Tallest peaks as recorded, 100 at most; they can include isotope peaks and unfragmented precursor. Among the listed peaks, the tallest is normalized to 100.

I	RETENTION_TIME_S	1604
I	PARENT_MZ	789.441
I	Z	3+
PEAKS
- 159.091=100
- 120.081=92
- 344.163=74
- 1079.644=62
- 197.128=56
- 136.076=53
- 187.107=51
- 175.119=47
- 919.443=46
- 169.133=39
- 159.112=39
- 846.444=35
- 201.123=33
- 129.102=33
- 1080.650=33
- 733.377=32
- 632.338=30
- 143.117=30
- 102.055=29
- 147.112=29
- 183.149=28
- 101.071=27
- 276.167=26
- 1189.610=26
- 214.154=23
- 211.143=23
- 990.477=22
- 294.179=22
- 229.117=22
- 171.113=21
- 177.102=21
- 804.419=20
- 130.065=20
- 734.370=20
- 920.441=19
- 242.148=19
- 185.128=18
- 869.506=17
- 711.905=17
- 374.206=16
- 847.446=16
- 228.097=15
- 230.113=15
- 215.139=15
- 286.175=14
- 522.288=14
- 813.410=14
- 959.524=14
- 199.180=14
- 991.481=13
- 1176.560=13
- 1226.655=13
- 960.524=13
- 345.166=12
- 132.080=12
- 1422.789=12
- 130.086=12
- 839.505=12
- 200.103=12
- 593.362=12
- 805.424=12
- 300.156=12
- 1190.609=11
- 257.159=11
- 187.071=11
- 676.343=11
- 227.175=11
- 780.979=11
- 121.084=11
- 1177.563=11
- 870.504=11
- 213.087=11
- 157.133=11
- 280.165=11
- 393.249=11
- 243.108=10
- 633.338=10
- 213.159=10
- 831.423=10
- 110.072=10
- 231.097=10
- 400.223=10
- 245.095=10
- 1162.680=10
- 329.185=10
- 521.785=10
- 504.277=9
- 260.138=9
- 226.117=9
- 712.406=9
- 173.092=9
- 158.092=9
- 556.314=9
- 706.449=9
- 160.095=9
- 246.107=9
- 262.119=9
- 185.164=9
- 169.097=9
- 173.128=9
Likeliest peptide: SVVTQASSAIPVM(+15.99)PLYISIVFK, probability 99%
Calculated mass: 2365.2967 Da
Matched intensity: 39%
Bond coverage: 11 of 21
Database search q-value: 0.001
Observed mass: 2365.301 Da
Order not fixed by the main ion series: S1-V2, T4-A9, P11-M13, P14-L15, S18-I19
What each peak is:
147.112: y1
294.179: y2
393.249: y3
197.128: y3++
593.362: y5
706.449: y6
869.506: y7
1079.644: y9
1422.789: y12
711.905: y12++
187.107: b2
286.175: b3
831.423: b9
129.102: y1-H2O
130.086: y1-NH3
1162.680: y10-CH4SO
169.097: b2-H2O
813.410: b9-H2O
159.112: a2
228.097: int(ASS-H2O)
246.107: int(ASS)
344.163: int(PVM(+15.99))
374.206: int(PLY)
101.071: imm(Q)
120.081: imm(F)
136.076: imm(Y)
121.084: imm(F) 13C
345.166: int(PVM(+15.99)) 13C
712.406: y12++ 13C
870.504: y7 13C
1080.650: y9 13C

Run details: Proteins were cut into peptides with trypsin. Instrument: Q Exactive HF; fragmentation: HCD.